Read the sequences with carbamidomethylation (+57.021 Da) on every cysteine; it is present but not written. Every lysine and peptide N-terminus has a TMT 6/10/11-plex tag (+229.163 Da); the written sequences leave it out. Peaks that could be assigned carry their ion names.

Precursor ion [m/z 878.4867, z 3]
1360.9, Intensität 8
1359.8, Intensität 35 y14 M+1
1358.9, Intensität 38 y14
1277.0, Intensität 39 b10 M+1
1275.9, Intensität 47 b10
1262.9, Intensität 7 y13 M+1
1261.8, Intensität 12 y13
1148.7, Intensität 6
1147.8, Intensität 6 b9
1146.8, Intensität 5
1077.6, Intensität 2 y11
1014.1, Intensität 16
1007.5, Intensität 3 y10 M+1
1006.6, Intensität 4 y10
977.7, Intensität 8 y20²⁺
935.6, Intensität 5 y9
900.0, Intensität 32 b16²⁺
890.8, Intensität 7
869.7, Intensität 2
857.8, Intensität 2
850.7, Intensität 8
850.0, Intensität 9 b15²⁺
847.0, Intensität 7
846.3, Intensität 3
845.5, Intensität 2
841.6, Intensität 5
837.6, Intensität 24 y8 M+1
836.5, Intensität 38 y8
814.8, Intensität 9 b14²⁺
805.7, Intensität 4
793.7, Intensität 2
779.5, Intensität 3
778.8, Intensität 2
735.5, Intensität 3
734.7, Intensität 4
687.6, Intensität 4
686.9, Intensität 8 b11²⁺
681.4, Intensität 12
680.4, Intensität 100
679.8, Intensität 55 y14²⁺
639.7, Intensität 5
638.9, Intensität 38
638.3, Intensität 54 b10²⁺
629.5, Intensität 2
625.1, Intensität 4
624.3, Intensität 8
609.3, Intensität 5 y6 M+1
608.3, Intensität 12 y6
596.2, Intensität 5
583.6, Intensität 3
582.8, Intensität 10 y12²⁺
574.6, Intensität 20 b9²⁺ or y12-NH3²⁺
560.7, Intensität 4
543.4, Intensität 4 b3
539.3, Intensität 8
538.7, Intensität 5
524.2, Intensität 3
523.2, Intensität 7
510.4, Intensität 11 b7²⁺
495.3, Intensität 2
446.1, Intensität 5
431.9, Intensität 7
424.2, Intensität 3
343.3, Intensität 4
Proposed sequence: ISLHPIEGAQPPSAAVPMPPAPAR 99%
Mods: only the fixed ones
Elemental formula: C116[13C]4H194N31[15N]O32S
Calculated monoisotopic mass: 2632.4362 Da
Error: +0.8 ppm
Intensity explained: 61%
Bonds covered: 12 of 23
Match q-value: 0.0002
Measured neutral mass: 2632.438 Da

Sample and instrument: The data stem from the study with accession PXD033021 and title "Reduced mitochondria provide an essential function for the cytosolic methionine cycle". Species of origin: Paratrimastix pyriformis. Experimental condition: material: cells; tmt channels: differential centrifugation subcellular fractions (LOPIT). The digest was prepared with trypsin. Instrument: Orbitrap Fusion (fragmentation by CID). Expect fragment mass errors of up to 0.5 m/z.